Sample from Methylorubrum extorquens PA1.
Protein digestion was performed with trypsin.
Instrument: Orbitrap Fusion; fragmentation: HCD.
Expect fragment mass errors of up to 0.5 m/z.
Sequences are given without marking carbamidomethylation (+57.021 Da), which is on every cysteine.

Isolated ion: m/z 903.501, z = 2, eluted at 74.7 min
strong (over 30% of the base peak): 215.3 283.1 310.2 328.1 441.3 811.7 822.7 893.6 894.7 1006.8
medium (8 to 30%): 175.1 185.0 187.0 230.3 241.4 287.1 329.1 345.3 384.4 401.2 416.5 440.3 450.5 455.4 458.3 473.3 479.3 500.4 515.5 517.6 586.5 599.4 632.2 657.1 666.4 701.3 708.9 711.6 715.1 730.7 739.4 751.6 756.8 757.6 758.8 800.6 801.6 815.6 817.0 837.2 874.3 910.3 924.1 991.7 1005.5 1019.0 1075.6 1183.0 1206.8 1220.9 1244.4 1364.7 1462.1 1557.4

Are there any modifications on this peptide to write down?
None to report.

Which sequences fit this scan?
AIGSADADVLAGAHVLGIR, almost certain, 99%

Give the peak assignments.
175.1 is y1+ | 185.0 is b2+ | 345.3 is y3+ | 440.3 is y4-H2O+ | 441.3 is y4-NH3+ | 458.3 is y4+ | 515.5 is b6+ | 586.5 is b7+ | 701.3 is b8+ | 739.4 is y15++ | 800.6 is b9+ | 811.7 is y17++ | 822.7 is y8+ | 893.6 is y9+ | 1006.8 is y10+ | 1220.9 is y12+

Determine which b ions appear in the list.
b2, b6, b7, b8 and b9.

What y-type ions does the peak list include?
y1, y3, y4, y8, y9, y10, y12, y15 and y17.